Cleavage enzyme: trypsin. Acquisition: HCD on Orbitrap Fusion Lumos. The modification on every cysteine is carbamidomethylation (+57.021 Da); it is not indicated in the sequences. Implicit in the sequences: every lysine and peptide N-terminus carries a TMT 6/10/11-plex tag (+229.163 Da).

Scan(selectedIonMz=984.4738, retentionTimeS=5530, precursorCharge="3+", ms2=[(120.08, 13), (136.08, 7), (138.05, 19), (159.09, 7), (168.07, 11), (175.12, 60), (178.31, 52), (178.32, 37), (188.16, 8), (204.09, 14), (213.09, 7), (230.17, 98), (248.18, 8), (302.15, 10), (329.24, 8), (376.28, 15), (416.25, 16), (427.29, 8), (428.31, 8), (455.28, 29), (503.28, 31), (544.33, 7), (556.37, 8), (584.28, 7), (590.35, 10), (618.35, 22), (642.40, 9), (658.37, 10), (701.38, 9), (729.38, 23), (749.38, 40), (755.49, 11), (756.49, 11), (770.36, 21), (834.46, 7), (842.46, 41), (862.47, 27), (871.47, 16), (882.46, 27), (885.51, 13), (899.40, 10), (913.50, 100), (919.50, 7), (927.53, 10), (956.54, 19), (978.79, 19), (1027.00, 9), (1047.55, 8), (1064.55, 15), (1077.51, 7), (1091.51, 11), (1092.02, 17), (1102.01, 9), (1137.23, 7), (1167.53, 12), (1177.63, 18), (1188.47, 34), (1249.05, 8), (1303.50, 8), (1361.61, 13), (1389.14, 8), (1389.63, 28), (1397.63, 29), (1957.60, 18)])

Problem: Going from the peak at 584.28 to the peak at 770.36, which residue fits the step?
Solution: Spacing 186.08 -> tryptophan (W), residue mass 186.08.

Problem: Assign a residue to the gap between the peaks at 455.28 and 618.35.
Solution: They sit 163.07 apart, and that matches tyrosine (Y) (residue mass 163.06).

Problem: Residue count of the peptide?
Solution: It contains 20 residues.

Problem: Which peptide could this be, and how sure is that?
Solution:
1. PQYMIGSGNNKDCEEWFFDR | 90%

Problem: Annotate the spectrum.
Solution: 120.08 is imm. F; 136.08 is imm. Y; 159.09 is imm. W; 175.12 is y1; 230.17 is whole tag; 427.29 is a2; 455.28 is b2; 584.28 is y4; 590.35 is a3; 618.35 is b3; 701.38 is int. NNKD; 749.38 is b4; 770.36 is y5; 862.47 is b5; 882.46 is b12++; 899.40 is y6; 919.50 is b6; 978.79 is parent-NH3+++; 1027.00 is b14++; 1091.51 is b15++; 1092.02 is b15++ M+1; 1102.01 is y16++; 1167.53 is y17++; 1188.47 is y8; 1249.05 is y18++; 1303.50 is y9; 1389.14 is b19++

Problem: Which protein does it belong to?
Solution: Chloroplast stem-loop binding protein of 41 kDa a, chloroplastic (CSP41A, Q9LYA9), residues 235 to 254 (other genes whose proteins hold it: 4).

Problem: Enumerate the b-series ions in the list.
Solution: b2, b3, b4, b5, b6, b12, b14, b15 and b19.